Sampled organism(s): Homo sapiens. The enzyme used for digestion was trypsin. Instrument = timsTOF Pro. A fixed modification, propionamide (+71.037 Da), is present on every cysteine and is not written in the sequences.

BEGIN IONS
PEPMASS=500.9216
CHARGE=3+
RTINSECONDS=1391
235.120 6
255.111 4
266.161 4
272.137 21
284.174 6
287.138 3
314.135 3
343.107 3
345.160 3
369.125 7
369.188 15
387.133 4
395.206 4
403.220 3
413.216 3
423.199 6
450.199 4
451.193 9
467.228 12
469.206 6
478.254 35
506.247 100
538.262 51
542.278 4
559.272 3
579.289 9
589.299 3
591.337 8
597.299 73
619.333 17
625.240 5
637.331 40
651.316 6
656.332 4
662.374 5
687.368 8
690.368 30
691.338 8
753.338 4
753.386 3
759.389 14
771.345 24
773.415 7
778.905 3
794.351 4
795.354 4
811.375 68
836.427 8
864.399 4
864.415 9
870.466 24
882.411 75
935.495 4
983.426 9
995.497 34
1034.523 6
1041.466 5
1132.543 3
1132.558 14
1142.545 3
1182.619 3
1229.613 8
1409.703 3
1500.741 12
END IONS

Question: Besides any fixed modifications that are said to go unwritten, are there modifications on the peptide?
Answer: Nope.

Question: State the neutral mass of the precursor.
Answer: Using (m/z − 1.00728) × 3, the mass is 1499.743 Da.

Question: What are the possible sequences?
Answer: RDPHLACVAYER (prob. 99%)

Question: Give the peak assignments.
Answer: {"235.12": "internal-PH", "255.11": "b(2)-NH3", "272.14": "b(2)", "287.14": "y(2)-NH3", "345.16": "internal-ACV", "369.19": "b(3)", "450.20": "y(3)-NH3", "467.23": "y(3)", "478.25": "a(4)", "506.25": "b(4)", "538.26": "y(4)", "591.34": "a(5)", "619.33": "b(5)", "637.33": "y(5)", "662.37": "a(6)", "690.37": "b(6)", "794.35": "y(6)-NH3", "811.38": "y(6)", "864.40": "y(7)-H2O", "864.42": "b(7)", "882.41": "y(7)", "995.50": "y(8)", "1034.52": "b(9)", "1132.56": "y(9)", "1229.61": "y(10)", "1500.74": "parent"}

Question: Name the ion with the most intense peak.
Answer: Peak m/z 506.247 -> b(4): the first 4 residues (RDPH), charge 1+.